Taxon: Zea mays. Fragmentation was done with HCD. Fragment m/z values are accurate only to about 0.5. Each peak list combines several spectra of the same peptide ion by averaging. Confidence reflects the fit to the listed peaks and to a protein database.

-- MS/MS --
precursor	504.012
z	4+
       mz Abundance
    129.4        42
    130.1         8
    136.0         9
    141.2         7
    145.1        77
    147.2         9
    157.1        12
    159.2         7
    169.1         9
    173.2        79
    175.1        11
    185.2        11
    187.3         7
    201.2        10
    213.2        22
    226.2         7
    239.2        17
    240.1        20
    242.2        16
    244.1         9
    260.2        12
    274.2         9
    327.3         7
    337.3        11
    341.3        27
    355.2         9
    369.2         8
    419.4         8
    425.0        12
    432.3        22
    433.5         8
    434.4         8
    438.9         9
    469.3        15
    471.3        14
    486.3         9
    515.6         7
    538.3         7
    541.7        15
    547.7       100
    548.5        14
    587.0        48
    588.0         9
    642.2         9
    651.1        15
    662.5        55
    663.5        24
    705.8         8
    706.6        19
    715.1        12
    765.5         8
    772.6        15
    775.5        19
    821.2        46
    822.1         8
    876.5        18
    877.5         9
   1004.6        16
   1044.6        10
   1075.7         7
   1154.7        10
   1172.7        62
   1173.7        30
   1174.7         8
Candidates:
  TASLPDQKPAGATLDDREK	99%
PTMs: none | Calculated mass: 2012.0174 Da | Bonds covered: 15 of 18
Peak labels:
| m/z | ion |
|---|---|
| 147.2 | y1 |
| 432.3 | y3 |
| 274.2 | y4++ |
| 662.5 | y5 |
| 775.5 | y6 |
| 876.5 | y7 |
| 438.9 | y7++ |
| 1004.6 | y9 |
| 1075.7 | y10 |
| 538.3 | y10++ |
| 1172.7 | y11 |
| 587.0 | y11++ |
| 651.1 | y12++ |
| 434.4 | y12+++ |
| 715.1 | y13++ |
| 772.6 | y14++ |
| 515.6 | y14+++ |
| 821.2 | y15++ |
| 547.7 | y15+++ |
| 173.2 | b2 |
| 260.2 | b3 |
| 187.3 | b4++ |
| 705.8 | y13-H2O++ |
| 242.2 | b3-H2O |
| 355.2 | b4-H2O |
| 145.1 | a2 |
| 663.5 | y5 iso1 |
| 1173.7 | y11 iso1 |